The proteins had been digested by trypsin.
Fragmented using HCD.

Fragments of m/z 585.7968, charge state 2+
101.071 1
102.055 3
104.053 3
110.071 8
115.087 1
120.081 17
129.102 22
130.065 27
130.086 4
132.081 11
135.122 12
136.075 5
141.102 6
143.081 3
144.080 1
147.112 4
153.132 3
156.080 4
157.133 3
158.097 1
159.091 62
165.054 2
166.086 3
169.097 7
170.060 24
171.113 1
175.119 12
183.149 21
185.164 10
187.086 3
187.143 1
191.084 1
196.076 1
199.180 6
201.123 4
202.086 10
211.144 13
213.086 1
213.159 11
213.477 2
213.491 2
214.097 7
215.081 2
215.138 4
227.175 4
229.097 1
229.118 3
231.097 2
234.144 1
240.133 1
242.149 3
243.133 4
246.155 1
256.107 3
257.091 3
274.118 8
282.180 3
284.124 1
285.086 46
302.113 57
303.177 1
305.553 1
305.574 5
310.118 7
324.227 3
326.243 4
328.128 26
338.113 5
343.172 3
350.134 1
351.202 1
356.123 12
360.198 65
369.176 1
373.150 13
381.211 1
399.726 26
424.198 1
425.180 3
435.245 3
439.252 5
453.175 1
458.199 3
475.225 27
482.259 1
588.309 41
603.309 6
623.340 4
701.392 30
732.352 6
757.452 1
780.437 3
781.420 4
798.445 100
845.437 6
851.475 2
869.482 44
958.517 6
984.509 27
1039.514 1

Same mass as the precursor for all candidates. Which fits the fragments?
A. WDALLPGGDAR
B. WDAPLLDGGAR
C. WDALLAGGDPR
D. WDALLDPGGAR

WDAPLLDGGAR, candidate B. How many b and y ions does each candidate match? 10 for A, 15 for B, 8 for C and 11 for D.

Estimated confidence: firm
Labelled peaks: y(8) (798.45), y(4) (360.20), imm(W) (159.09), b(2) (302.11), y(9) (869.48), y(6) (588.31), y(7) (701.39), y(5) (475.23), y(10) (984.51), y(8)^2 (399.73), internal PL-CO (183.15), internal PL (211.14), b(3) (373.15), y(1) (175.12), a(2) (274.12), internal AP (169.10), internal AP-CO (141.10), internal LL-CO (199.18), internal PLLD (439.25), internal LD-CO (201.12), y(8)-NH3 (781.42), internal LL (227.18), y(5)-NH3 (458.20), internal APL (282.18), internal LD (229.12), y(8)-H2O (780.44), y(9)^2 (435.25), internal PLL (324.23), y(4)-NH3 (343.17), y(9)-H2O (851.48), internal DAP (284.12), y(7)^2 (351.20), y(2) (246.16), y(3) (303.18)